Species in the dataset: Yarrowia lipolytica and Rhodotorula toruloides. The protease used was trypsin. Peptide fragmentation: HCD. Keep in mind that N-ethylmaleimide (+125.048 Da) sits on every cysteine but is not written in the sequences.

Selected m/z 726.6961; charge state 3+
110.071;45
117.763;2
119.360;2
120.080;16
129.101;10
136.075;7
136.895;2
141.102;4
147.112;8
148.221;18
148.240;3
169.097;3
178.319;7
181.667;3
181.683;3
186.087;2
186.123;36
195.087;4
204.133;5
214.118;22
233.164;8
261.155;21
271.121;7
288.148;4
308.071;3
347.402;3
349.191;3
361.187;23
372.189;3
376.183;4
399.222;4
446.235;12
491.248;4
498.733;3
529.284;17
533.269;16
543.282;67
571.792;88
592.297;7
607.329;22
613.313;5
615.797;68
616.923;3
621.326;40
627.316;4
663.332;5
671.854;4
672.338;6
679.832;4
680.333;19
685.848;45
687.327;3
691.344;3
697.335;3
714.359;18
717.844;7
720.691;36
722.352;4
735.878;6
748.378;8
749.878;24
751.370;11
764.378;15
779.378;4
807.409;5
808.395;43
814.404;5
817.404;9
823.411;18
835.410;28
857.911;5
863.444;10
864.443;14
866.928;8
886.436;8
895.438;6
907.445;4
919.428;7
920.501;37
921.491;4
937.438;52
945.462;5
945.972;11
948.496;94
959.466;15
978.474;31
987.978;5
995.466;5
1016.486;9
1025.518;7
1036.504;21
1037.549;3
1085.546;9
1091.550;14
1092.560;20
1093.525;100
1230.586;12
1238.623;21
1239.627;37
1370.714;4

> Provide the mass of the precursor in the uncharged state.
It is 2177.066 Da, since (m/z − 1.00728) × 3 gives that value.

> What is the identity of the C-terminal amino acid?
K = lysine.

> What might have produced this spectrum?
  MRYPSLSIHGVEGAFSGQGGK [99%]

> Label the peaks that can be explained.
147.11 y1 +K, 204.13 y2 +G, 261.16 y3 +G, 446.24 y5 +GQ, 533.27 y6 +S, 680.33 y7 +F, 751.37 y8 +A, 808.40 y9 +G, 937.44 y10 +E, 1036.50 y11 +V, 1093.53 y12 +G, 1230.59 y13 +H, 615.80 y13 2+, 672.34 y14 2+ +I, 864.44 y18 2+, 945.97 y19 2+ +Y, 288.15 b2 +MR, 748.38 b6, 835.41 b7 +S, 948.50 b8 +I, 1085.55 b9 +H, 543.28 b9 2+, 571.79 b10 2+ +G, 621.33 b11 2+ +V, 685.85 b12 2+ +E, 714.36 b13 2+ +G, 749.88 b14 2+ +A, 823.41 b15 2+ +F, 866.93 b16 2+ +S, 895.44 b17 2+ +G, 959.47 b18 2+ +Q, 987.98 b19 2+ +G, 1016.49 b20 2+ +G, 129.10 y1-H2O, 186.12 y2-H2O, 372.19 y4-NH3, 919.43 y10-H2O, 663.33 y14-H2O 2+, 271.12 b2-NH3, 817.40 b7-H2O, 814.40 b15-H2O 2+, 886.44 b17-H2O 2+, 920.50 a8, 720.69 precursor-H2O 3+, 186.09 int GQ, 195.09 int HG, 110.07 imm H, 120.08 imm F, 136.08 imm Y

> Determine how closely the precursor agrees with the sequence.
The calculated value is m/z 726.6969, and the resulting error is -1.1 ppm.

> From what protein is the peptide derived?
Peptidase M20 dimerisation domain-containing protein (AAT19DRAFT_10210, A0A2T0A026, Rhodotorula toruloides), residues 309 to 329; it is shared, with other genes numbering 1.

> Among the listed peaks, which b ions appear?
b2, b6, b7, b8, b9, b10, b11, b12, b13, b14, b15, b16, b17, b18, b19 and b20.